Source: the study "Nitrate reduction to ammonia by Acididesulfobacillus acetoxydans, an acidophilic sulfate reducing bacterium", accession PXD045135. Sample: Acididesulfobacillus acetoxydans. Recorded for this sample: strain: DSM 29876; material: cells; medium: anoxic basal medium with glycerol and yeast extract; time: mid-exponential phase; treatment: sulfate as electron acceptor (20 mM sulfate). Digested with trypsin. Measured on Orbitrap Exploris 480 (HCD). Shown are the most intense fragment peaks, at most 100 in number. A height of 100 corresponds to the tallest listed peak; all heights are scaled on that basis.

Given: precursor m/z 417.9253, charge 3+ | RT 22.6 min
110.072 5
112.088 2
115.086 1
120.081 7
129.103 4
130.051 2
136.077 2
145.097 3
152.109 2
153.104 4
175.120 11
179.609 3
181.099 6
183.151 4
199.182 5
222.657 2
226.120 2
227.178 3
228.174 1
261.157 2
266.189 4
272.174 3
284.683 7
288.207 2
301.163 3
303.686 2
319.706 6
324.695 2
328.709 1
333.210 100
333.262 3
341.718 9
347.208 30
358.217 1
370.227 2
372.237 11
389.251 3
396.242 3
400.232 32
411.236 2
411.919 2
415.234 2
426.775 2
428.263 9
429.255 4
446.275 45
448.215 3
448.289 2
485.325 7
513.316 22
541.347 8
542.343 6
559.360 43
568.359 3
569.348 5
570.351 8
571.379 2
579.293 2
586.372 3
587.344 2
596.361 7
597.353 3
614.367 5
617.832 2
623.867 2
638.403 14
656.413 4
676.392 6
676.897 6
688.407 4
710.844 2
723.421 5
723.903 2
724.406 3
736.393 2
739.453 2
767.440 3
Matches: {"RGSVLT[Dehydrated]PLGTLR": "toss-up, 55%", "none of these": "toss-up, 45%"}
Neutral mass: 1250.754 Da
Peaks accounted for:
112.088  imm(R-NH3)
153.104  internal T[Dehydrated]P-CO
175.120  y1+
181.099  internal T[Dehydrated]P
288.207  y2+
301.163  b3+
319.706  y6-H2O++
328.709  y6++
347.208  b7++
370.227  y7++
372.237  a4+
389.251  y3+
400.232  b4+
411.919  precursor-H2O+++
426.775  y8++
428.263  y4-H2O+
446.275  y4+
485.325  a5+
513.316  b5+
541.347  y5-H2O+
559.360  y5+
568.359  a6+
596.361  b6+
638.403  y6-H2O+
656.413  y6+
739.453  y7+